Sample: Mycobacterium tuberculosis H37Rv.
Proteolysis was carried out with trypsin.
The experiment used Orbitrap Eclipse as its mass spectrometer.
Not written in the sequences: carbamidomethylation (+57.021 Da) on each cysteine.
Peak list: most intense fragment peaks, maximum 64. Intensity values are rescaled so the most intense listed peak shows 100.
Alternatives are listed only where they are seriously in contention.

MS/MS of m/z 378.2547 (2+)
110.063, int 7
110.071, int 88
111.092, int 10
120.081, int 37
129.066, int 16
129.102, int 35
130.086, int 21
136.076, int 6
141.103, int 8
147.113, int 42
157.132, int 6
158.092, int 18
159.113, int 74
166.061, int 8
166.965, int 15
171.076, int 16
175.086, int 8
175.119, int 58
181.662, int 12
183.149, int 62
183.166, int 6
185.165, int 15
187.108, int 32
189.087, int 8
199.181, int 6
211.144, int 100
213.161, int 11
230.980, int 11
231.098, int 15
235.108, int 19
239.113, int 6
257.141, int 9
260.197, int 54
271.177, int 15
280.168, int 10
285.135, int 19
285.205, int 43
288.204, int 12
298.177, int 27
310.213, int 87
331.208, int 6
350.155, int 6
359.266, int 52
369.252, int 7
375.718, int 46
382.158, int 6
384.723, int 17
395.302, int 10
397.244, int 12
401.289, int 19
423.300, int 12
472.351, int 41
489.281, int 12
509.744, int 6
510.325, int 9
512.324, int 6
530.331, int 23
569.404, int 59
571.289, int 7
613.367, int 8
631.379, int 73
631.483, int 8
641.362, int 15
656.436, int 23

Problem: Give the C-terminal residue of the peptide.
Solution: K (lysine).

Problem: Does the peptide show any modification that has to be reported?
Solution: No, nothing to report.

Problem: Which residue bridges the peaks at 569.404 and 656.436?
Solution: For a gap of 87.032, the match is serine (S), with residue mass 87.032.

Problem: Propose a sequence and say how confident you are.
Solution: VSPLVLK
Certainty: near certain
Alternatives: n/a

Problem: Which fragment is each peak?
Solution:
y1 +K	147.11
y2 +L	260.20
y3 +V	359.27
y4 +L	472.35
y5 +P	569.40
y5 2+	285.21
y6 +S	656.44
b2 +VS	187.11
b4 +PL	397.24
y1-H2O	129.10
y1-NH3	130.09
a2	159.11
precursor-H2O 2+	369.25
internal SPL-H2O	280.17
internal SPL	298.18
internal PLV	310.21
internal PLVL	423.30